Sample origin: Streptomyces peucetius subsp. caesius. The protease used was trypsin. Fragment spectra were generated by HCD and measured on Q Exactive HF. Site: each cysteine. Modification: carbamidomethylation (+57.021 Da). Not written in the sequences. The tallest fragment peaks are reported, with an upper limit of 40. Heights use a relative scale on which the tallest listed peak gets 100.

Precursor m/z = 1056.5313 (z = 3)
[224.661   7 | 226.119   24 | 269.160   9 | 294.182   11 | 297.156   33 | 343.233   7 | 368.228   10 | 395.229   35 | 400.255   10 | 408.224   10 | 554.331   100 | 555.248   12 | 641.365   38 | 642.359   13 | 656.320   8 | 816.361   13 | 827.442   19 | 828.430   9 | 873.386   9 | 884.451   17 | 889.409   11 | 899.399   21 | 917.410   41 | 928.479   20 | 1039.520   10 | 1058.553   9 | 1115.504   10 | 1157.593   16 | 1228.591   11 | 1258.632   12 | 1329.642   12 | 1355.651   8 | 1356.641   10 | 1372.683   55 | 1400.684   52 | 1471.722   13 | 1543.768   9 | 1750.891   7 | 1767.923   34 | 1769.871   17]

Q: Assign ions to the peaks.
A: 554.331 -> y6; 1372.683 -> y13; 1400.684 -> b14; 917.410 -> b9; 641.365 -> y7; 1767.923 -> y18; 297.156 -> int. APGA; 226.119 -> int. APG; 899.399 -> b9-H2O; 928.479 -> y9; 827.442 -> y8; 884.451 -> y18++; 1157.593 -> y11; 816.361 -> b8; 1258.632 -> y12; 1329.642 -> b13; 555.248 -> b5; 889.409 -> a9; 1228.591 -> b12; 408.224 -> int. PGGPV; 400.255 -> y4; 1115.504 -> b11; 1039.520 -> y10-NH3; 269.160 -> y6-NH3++; 656.320 -> b13-H2O++; 1355.651 -> y13-NH3; 1750.891 -> y18-NH3; 343.233 -> y3

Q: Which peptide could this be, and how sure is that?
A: GPREDGGFTPTLTAPGAAVNTTQTWSPGGPVK (almost certain, 99%)

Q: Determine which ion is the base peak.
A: m/z 554.331 is identified as y6, representing the last 6 residues (PGGPVK), charge 1+.

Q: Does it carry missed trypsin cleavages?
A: The peptide has 1, after R3.

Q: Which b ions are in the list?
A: b5, b8, b9, b11, b12, b13 and b14.